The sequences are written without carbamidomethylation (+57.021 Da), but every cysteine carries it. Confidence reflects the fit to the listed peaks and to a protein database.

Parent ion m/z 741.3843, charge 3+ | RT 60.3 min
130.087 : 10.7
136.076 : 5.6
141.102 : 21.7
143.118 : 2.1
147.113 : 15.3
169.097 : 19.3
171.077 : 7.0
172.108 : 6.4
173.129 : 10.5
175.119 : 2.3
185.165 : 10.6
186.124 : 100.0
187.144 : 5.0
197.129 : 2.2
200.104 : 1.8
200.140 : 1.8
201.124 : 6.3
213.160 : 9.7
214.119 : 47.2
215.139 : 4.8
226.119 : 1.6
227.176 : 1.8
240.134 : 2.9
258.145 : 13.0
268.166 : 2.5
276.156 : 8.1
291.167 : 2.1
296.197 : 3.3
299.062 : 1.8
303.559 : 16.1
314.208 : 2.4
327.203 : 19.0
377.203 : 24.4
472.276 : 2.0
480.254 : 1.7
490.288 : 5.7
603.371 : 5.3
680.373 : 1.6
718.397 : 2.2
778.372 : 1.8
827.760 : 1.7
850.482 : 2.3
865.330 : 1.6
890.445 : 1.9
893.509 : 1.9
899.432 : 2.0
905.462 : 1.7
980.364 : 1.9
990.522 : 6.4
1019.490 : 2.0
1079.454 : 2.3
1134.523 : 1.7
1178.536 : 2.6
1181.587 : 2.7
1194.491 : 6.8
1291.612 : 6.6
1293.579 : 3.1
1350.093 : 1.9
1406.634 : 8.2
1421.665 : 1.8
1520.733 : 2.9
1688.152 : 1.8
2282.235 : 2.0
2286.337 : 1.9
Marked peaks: 147.113: y1+ +K, 276.156: y2+ +E, 377.203: y3+ +T, 490.288: y4+ +L, 603.371: y5+ +L, 718.397: y6+ +N(deam), 890.445: y8+ +GN(deam), 1019.490: y9+ +E, 1134.523: y10+ +D, 214.119: b2+ +NV, 327.203: b3+ +L, 130.087: y1-NH3+, 258.145: y2-H2O+, 472.276: y4-H2O+, 186.124: a2+, 173.129: VT-CO internal, 185.165: VL-CO internal, 187.144: TL-CO internal, 197.129: TL-H2O internal, 201.124: VT internal, 213.160: VL internal, 215.139: TL internal, 227.176: LL internal, 296.197: LVT-H2O internal, 314.208: LVT internal, 136.076: Imm-Y
Likeliest peptide: NVLVTLYERDEGN(deam)N(deam)LLTEK [85%]
Formula: C96H156N24O36 | Calculated monoisotopic mass: 2221.1114 Da | Bond coverage: 11 of 18 | Source protein: SPARC (SPARC, F7APH4) | Residues: 256-274 | Species: Equus caballus | Precursor neutral mass: 2221.131 Da | Order taken from the database: N1-V2, V4-R9, G12-N13

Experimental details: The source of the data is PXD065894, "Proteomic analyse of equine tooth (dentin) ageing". Sample origin: Equus caballus. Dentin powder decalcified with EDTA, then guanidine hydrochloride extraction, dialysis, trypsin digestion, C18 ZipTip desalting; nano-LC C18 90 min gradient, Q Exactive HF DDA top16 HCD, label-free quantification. Experimental condition: material: dentin. Protease: trypsin. Acquired on Q Exactive HF.